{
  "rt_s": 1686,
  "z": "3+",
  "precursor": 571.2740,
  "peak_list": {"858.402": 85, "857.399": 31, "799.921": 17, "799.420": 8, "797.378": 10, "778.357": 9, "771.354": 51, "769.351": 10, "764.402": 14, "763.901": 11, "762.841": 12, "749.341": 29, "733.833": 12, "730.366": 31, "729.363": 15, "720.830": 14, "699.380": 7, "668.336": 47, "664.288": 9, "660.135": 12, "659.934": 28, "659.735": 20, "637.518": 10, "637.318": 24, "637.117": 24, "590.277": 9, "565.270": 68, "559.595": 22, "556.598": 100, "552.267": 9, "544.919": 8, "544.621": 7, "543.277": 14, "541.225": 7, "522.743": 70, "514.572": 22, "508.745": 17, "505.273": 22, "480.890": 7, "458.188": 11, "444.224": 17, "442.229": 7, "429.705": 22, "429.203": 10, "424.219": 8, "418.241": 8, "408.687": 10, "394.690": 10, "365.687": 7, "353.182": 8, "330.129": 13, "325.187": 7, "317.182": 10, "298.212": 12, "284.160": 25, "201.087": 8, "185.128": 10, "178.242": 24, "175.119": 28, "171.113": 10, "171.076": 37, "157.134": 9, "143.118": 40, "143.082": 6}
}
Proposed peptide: unassigned

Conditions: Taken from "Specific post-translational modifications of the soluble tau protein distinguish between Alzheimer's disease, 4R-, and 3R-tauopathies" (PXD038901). The biological source of the sample is Homo sapiens. The sample: material: post mortem brain cortex. Digested with trypsin. Acquisition: HCD on Orbitrap Fusion Lumos.